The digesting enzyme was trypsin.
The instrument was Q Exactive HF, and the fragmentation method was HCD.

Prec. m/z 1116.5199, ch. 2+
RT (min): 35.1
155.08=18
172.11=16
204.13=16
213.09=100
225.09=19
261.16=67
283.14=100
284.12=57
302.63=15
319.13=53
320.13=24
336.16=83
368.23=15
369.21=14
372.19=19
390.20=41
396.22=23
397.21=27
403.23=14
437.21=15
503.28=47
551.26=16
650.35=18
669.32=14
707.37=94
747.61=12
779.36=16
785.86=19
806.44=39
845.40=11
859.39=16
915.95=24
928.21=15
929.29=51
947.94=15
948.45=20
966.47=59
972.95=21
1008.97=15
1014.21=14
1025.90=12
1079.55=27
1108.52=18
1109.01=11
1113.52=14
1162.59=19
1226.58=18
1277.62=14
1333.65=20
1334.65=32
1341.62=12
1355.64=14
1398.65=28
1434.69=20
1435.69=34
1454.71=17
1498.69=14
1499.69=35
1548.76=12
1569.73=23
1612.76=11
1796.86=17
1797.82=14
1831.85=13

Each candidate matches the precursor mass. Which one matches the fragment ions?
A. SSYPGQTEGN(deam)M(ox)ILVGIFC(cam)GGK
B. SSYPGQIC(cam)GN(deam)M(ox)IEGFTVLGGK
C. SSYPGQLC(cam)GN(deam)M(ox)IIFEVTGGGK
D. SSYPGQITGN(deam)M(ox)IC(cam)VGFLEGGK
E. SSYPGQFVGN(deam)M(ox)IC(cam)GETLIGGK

SSYPGQITGN(deam)M(ox)IC(cam)VGFLEGGK, candidate D.

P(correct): 99%
What each peak is:
y2 204.13
y3 261.16
internal-PGQ 283.14
b3-H2O 320.13
y4-H2O 372.19
y4 390.20
internal-PGQI 396.22
y5 503.28
y6 650.35
y7 707.37
y8 806.44
y18-CH4SO++ 915.95
y18++ 947.94
y9-H2O 948.45
y9 966.47
y10 1079.55
y11-CH4SO 1162.59
y11 1226.58
y12-CH4SO 1277.62
y13-CH4SO 1334.65
y12 1341.62
y13 1398.65
y14-CH4SO 1435.69
y14 1499.69
y15 1612.76
y17 1797.82